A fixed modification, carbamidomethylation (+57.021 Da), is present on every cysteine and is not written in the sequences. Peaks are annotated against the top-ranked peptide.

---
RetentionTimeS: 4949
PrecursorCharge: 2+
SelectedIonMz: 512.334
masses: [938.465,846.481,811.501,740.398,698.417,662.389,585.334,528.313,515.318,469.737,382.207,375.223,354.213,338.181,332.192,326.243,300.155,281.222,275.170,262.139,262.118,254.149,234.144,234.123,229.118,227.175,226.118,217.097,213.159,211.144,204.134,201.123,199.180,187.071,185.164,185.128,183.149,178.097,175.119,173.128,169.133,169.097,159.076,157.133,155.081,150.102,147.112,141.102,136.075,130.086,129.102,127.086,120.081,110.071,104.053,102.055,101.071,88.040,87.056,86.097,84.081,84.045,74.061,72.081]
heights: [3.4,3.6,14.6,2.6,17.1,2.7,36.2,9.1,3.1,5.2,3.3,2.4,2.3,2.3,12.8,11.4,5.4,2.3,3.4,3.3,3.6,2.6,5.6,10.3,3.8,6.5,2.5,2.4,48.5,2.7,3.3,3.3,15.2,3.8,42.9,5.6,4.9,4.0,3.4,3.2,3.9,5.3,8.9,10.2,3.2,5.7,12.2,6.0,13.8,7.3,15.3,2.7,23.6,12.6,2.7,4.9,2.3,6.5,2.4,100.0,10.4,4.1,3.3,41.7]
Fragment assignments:
| m/z | ion |
|---|---|
| 147.112 | y1 |
| 204.134 | y2 |
| 275.170 | y3 |
| 332.192 | y4 |
| 528.313 | y6 |
| 585.334 | y7 |
| 698.417 | y8 |
| 811.501 | y9 |
| 213.159 | b2 |
| 326.243 | b3 |
| 129.102 | y1-H2O |
| 130.086 | y1-NH3 |
| 185.164 | a2 |
| 127.086 | int GP-CO |
| 155.081 | int GP |
| 199.180 | int LL-CO |
| 227.175 | int LL |
| 254.149 | int GPV |
| 382.207 | int PVGAG |
| 72.081 | imm V |
| 84.081 | imm K-NH3 |
| 86.097 | imm L/I |
Proposed sequence: VLLIGPVGAGK
Assignment confidence: 99%
Share of listed intensity explained: 66% | Precursor neutral mass: 1022.653 Da | Residues whose order the peaks leave open: V1-L2, P6-V7

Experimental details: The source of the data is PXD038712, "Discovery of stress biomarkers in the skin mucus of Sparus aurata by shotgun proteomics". Species of origin: Sparus aurata. Recorded for this sample: material: skin mucus; treatment: hypoxia. The digestion used trypsin. MS/MS acquired on Q Exactive.